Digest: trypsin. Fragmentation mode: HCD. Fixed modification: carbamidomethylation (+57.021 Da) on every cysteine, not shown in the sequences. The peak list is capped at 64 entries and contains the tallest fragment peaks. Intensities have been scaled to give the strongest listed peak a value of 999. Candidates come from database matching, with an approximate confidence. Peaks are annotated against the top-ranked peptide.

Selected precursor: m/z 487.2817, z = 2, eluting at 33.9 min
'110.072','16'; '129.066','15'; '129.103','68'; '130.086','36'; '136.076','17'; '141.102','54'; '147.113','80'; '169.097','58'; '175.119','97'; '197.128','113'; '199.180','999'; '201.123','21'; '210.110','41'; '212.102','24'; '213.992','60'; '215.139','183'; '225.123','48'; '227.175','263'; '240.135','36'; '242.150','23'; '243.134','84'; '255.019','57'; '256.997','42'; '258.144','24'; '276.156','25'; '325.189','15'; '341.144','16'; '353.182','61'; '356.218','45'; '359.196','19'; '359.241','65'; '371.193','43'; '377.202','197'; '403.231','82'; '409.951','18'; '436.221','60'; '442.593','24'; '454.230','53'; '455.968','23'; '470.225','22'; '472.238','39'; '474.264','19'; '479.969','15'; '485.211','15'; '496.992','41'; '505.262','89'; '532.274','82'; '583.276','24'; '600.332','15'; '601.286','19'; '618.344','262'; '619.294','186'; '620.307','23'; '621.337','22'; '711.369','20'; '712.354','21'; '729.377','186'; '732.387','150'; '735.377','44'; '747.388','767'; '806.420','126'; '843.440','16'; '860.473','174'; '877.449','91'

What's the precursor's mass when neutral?
M = (m/z − 1.00728) × 2 = 972.549 Da.

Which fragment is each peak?
147.113 y1; 276.156 y2; 377.202 y3; 505.262 y4; 618.344 y5; 747.388 y6; 860.473 y7; 227.175 b2; 356.218 b3; 129.103 y1-H2O; 130.086 y1-NH3; 258.144 y2-H2O; 359.196 y3-H2O; 600.332 y5-H2O; 729.377 y6-H2O; 843.440 y7-NH3; 199.180 a2; 215.139 internal LE-CO; 225.123 internal LE-H2O; 242.150 internal IQ; 243.134 internal LE; 353.182 internal EIQ-H2O; 371.193 internal EIQ; 472.238 internal EIQT

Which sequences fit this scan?
LLEIQTEK
Chance of being right: 0.99

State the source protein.
Centromere protein H (CENPH, Q9H3R5), residues 172 to 179.

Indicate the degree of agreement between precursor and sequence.
The calculated m/z equals 487.2819; accordingly, the error equals -0.3 ppm.

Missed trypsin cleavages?
None.

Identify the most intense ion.
What appears at m/z 199.180 is a2, namely the first 2 residues (LL), charge 1+, minus CO.